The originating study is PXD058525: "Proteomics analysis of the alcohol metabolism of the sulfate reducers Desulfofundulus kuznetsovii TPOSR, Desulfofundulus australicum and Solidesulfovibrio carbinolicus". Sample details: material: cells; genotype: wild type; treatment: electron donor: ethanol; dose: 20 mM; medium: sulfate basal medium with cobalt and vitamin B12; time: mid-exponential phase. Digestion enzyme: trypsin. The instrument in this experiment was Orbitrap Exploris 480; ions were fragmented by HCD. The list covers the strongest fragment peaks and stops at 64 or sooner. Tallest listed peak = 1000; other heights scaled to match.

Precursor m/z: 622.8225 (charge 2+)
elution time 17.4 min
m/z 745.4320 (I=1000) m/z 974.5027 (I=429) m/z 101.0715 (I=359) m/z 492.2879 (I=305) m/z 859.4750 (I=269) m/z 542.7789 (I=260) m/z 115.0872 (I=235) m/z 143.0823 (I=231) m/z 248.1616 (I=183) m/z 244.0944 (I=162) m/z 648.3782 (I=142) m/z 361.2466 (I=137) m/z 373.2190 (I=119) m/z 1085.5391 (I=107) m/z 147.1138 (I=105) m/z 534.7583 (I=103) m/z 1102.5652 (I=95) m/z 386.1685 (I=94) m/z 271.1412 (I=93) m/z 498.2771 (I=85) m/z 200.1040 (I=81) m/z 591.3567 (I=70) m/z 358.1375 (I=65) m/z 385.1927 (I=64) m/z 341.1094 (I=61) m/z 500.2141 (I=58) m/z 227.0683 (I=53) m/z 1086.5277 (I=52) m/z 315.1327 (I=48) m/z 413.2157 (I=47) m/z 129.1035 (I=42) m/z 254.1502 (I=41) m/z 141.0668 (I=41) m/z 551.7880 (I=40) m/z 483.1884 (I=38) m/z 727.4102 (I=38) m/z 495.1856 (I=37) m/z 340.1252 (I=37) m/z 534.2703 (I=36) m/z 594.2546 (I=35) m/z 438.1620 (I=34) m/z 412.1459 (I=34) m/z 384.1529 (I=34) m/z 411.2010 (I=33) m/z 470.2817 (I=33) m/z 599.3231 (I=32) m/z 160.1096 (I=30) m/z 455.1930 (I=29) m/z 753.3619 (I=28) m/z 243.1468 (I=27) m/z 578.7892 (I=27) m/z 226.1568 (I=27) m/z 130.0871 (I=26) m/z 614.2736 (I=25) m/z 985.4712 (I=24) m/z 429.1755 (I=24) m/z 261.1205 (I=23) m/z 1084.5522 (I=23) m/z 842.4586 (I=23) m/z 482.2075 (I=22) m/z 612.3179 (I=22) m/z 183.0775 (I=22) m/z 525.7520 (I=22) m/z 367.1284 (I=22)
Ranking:
1. AAQDNPGVMLTK | 0.99
PTMs: none | Formula: C52H89N15O18S | Calculated monoisotopic mass: 1243.6231 Da | Error: +5.9 ppm | Matched intensity: 85% | Backbone bonds with an ion: 10 of 11 | Stretches of unproven order: none
Peak labels:
immonium Q: 101.0715
a_2: 115.0872
y_1-H2O: 129.1035
y_1-NH3: 130.0871
b_2: 143.0823
y_1: 147.1138
internal-AQ: 200.1040
a_3: 243.1468
internal-QD: 244.0944
y_2: 248.1616
internal-PGV: 254.1502
b_3: 271.1412
internal-AQD: 315.1327
internal-QDN: 358.1375
y_3: 361.2466
y_7^2: 373.2190
internal-DNPG: 384.1529
internal-PGVM: 385.1927
b_4: 386.1685
internal-AQDN: 429.1755
internal-QDNP: 455.1930
b_5-NH3: 483.1884
y_4: 492.2879
internal-PGVML: 498.2771
b_5: 500.2141
y_10-H2O^2: 542.7789
y_10^2: 551.7880
y_11-NH3^2: 578.7892
y_5: 591.3567
internal-PGVMLT: 599.3231
y_6: 648.3782
y_7: 745.4320
b_8: 753.3619
y_8: 859.4750
y_9: 974.5027
y_10-H2O: 1084.5522
y_10-NH3: 1085.5391
y_10: 1102.5652